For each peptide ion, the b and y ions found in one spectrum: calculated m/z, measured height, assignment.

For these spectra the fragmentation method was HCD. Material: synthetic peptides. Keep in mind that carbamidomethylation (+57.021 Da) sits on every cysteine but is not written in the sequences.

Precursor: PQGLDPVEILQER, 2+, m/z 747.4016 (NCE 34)
175.119/23.2 <y1+>; 226.119/27.6 <b2+>; 283.140/17.6 <b3+>; 304.162/1.4 <y2+>; 396.224/5.7 <b4+>
432.220/2.8 <y3+>; 492.280/2.0 <y8++>; 511.251/17.1 <b5+>; 545.304/7.1 <y4+>; 658.388/8.7 <y5+>
787.431/8.8 <y6+>; 886.499/3.1 <y7+>; 983.552/100.0 <y8+>; 1098.579/15.7 <y9+>; 1211.663/4.2 <y10+>
1268.684/20.6 <y11+>

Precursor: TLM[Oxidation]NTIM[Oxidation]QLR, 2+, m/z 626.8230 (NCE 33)
175.119/59.2 <y1+>; 215.139/47.1 <b2+>; 288.203/19.6 <y2+>; 338.694/2.0 <y5++>; 362.174/18.2 <b3+>
389.218/1.8 <y6++>; 416.262/32.6 <y3+>; 446.239/1.9 <y7++>; 476.217/5.8 <b4+>; 519.757/12.7 <y8++>
563.297/66.0 <y4+>; 576.299/3.1 <y9++>; 577.265/3.8 <b5+>; 676.381/60.3 <y5+>; 777.429/43.6 <y6+>
891.472/100.0 <y7+>; 1038.507/48.1 <y8+>

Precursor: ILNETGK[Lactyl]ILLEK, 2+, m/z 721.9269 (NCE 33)
147.113/7.2 <y1+>; 227.175/8.0 <b2+>; 276.155/3.0 <y2+>; 341.218/100.0 <b3+>; 389.239/4.4 <y3+>
470.261/0.9 <b4+>; 502.324/7.3 <y4+>; 615.408/3.9 <y5+>; 815.524/1.4 <y6+>; 828.446/1.4 <b7+>
872.545/8.7 <y7+>; 941.530/1.0 <b8+>; 973.593/10.4 <y8+>; 1102.635/4.0 <y9+>; 1216.678/11.6 <y10+>
1329.762/2.1 <y11+>

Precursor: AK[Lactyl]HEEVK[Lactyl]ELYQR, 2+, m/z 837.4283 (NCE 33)
175.119/71.4 <y1+>; 272.160/18.7 <b2+>; 303.178/13.7 <y2+>; 409.219/28.5 <b3+>; 466.241/19.7 <y3+>
538.262/16.1 <b4+>; 579.325/15.2 <y4+>; 667.305/11.0 <b5+>; 701.852/95.7 <y10++>; 708.367/13.4 <y5+>
766.373/23.2 <b6+>; 801.910/16.5 <y11++>; 908.484/33.4 <y6+>; 1007.552/40.4 <y7+>; 1095.532/12.5 <b8+>
1136.595/54.5 <y8+>; 1208.616/11.2 <b9+>; 1265.637/100.0 <y9+>; 1402.696/52.5 <y10+>

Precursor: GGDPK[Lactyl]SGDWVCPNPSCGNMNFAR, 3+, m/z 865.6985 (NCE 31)
115.050/7.3 <b2+>; 175.119/69.8 <y1+>; 230.077/16.9 <b3+>; 246.156/28.7 <y2+>; 393.224/29.7 <y3+>
486.707/3.0 <b9++>; 507.267/30.2 <y4+>; 527.246/85.6 <b5+>; 536.241/4.4 <b10++>; 614.278/52.9 <b6+>
638.308/25.9 <y5+>; 671.299/17.3 <b7+>; 752.351/32.8 <y6+>; 786.326/21.0 <b8+>; 809.372/100.0 <y7+>
972.406/60.5 <b9+>; 1071.474/57.3 <b10+>; 1183.509/3.4 <y20++>; 1231.505/1.4 <b11+>; 1241.023/2.7 <y21++>
1364.583/2.4 <y12+>; 1539.653/1.0 <b14+>; 1924.789/0.7 <y16+>

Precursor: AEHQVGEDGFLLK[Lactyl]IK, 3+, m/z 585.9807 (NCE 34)
147.113/44.2 <y1+>; 260.197/51.6 <y2+>; 338.146/12.2 <b3+>; 433.686/9.7 <b8++>; 460.313/72.8 <y3+>
466.204/39.6 <b4+>; 565.273/33.5 <b5+>; 573.397/100.0 <y4+>; 622.294/23.0 <b6+>; 686.481/81.1 <y5+>
751.337/45.5 <b7+>; 833.549/11.0 <y6+>; 923.385/24.4 <b9+>; 1070.454/25.7 <b10+>

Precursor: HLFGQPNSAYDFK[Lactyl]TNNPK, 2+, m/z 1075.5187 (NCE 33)
147.113/11.4 <y1+>; 244.166/42.6 <y2+>; 251.150/100.0 <b2+>; 358.208/11.3 <y3+>; 398.219/9.9 <b3+>
455.240/7.1 <b4+>; 573.299/16.3 <y5+>; 583.299/29.9 <b5+>; 773.415/7.9 <y6+>; 784.373/6.8 <y13++>
794.394/4.6 <b7+>; 881.426/5.7 <b8+>; 920.484/16.6 <y7+>; 1035.510/12.2 <y8+>; 1198.574/16.4 <y9+>
1230.554/12.5 <b11+>; 1567.739/37.6 <y13+>; 1899.887/8.1 <y16+>

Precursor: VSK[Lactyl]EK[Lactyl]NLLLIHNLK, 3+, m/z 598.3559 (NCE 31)
147.113/33.2 <y1+>; 187.108/46.7 <b2+>; 256.153/24.0 <y4++>; 260.197/16.2 <y2+>; 312.695/11.5 <y5++>
358.695/12.0 <b5++>; 374.240/26.6 <y3+>; 387.224/12.5 <b3+>; 415.716/3.9 <b6++>; 425.779/12.1 <y7++>
472.258/26.7 <b7++>; 511.299/100.0 <y4+>; 516.266/4.8 <b4+>; 624.383/49.6 <y5+>; 639.401/21.7 <y10++>
703.922/2.6 <y11++>; 716.383/14.7 <b5+>; 737.467/70.1 <y6+>; 803.980/11.0 <y12++>; 830.425/24.3 <b6+>
847.496/26.5 <y13++>; 850.551/35.3 <y7+>; 943.509/31.2 <b7+>; 963.635/10.3 <y8+>; 1077.678/11.1 <y9+>
1277.794/10.9 <y10+>; 1406.837/1.2 <y11+>

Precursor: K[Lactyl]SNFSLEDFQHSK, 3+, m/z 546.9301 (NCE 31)
147.113/100.0 <y1+>; 250.135/13.0 <y4++>; 318.653/6.8 <b5++>; 323.669/1.4 <y5++>; 371.204/53.0 <y3+>
381.182/28.7 <y6++>; 402.198/27.7 <b3+>; 445.704/4.1 <y7++>; 497.230/18.1 <b8++>; 499.262/19.0 <y4+>
549.267/10.8 <b4+>; 619.296/15.4 <y10++>; 646.331/26.0 <y5+>; 719.833/3.0 <y12++>; 749.383/3.5 <b6+>
761.358/43.7 <y6+>; 890.400/27.2 <y7+>; 1003.484/17.4 <y8+>; 1090.516/12.4 <y9+>

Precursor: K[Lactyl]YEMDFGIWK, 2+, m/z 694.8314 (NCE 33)
147.113/60.3 <y1+>; 333.192/100.0 <y2+>; 364.187/35.6 <b2+>; 446.276/11.6 <y3+>; 493.229/30.5 <b3+>
503.298/23.1 <y4+>; 650.366/44.5 <y5+>; 739.297/5.3 <b5+>; 765.393/19.6 <y6+>; 896.433/39.1 <y7+>
1025.476/92.3 <y8+>; 1188.539/51.1 <y9+>

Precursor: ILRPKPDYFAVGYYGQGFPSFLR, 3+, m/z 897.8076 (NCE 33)
175.119/32.1 <y1+>; 227.175/11.9 <b2+>; 288.203/7.8 <y2+>; 310.182/8.6 <y5++>; 383.277/44.4 <b3+>
492.287/4.8 <b8++>; 522.303/6.2 <y4+>; 565.821/7.0 <b9++>; 601.340/15.8 <b10++>; 608.424/14.2 <b5+>
619.356/74.5 <y5+>; 650.874/7.5 <b11++>; 766.425/13.2 <y6+>; 820.504/28.0 <b7+>; 823.446/54.2 <y7+>
951.505/20.7 <y8+>; 983.567/6.9 <b8+>; 1008.526/100.0 <y9+>; 1171.589/79.6 <y10+>; 1201.673/15.6 <b10+>
1300.741/9.9 <b11+>; 1334.653/22.9 <y11+>; 1357.763/19.4 <b12+>; 1391.674/85.0 <y12+>; 1490.743/21.2 <y13+>
1520.826/9.9 <b13+>; 1561.780/8.2 <y14+>

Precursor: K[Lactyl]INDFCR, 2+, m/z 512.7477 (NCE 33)
175.119/100.0 <y1+>; 314.207/36.0 <b2+>; 428.250/12.9 <b3+>; 543.277/9.4 <b4+>

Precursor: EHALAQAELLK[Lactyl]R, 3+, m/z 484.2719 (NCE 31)
175.119/100.0 <y1+>; 226.119/8.3 <b4++>; 244.663/10.1 <y3++>; 261.637/6.6 <b5++>; 267.109/12.3 <b2+>
325.666/9.3 <b6++>; 338.146/18.6 <b3+>; 361.185/17.9 <b7++>; 375.235/24.7 <y2+>; 425.706/3.0 <b8++>
451.230/13.7 <b4+>; 488.319/55.2 <y3+>; 522.267/48.4 <b5+>; 601.403/50.9 <y4+>; 650.326/20.1 <b6+>
661.383/2.1 <y11++>; 721.363/7.7 <b7+>; 730.446/13.0 <y5+>; 801.483/18.8 <y6+>; 850.405/7.5 <b8+>
963.489/3.9 <b9+>

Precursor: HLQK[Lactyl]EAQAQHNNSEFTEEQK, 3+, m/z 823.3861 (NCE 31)
147.113/7.3 <y1+>; 251.150/24.8 <b2+>; 275.171/6.5 <y2+>; 290.166/1.1 <b4++>; 354.687/0.1 <b5++>
379.209/1.8 <b3+>; 390.206/2.1 <b6++>; 404.214/1.9 <y3+>; 454.235/2.3 <b7++>; 489.754/2.3 <b8++>
499.227/0.3 <y8++>; 533.257/2.4 <y4+>; 579.325/11.4 <b4+>; 622.313/3.4 <b10++>; 634.304/3.9 <y5+>
679.334/2.6 <b11++>; 681.800/8.4 <y11++>; 708.367/12.0 <b5+>; 736.355/4.1 <b12++>; 745.829/1.9 <y12++>
779.405/9.4 <b6+>; 779.871/2.4 <b13++>; 781.348/100.0 <y13++>; 781.373/100.0 <y6+>; 844.393/6.0 <b14++>
845.377/3.0 <y14++>; 880.895/1.9 <y15++>; 907.463/1.8 <b7+>; 910.415/3.0 <y7+>; 917.927/3.1 <b15++>
945.417/1.0 <y16++>; 978.500/3.5 <b8+>; 997.447/2.1 <y8+>; 1032.972/3.4 <b17++>; 1045.475/4.2 <y17++>
1097.493/1.5 <b18++>; 1106.559/5.7 <b9+>; 1109.504/5.7 <y18++>; 1111.490/2.2 <y9+>; 1161.523/0.8 <b19++>
1166.046/2.6 <y19++>; 1225.533/4.7 <y10+>; 1362.592/2.1 <y11+>; 1490.651/0.5 <y12+>; 1561.688/1.0 <y13+>
1689.746/0.2 <y14+>; 1760.783/0.1 <y15+>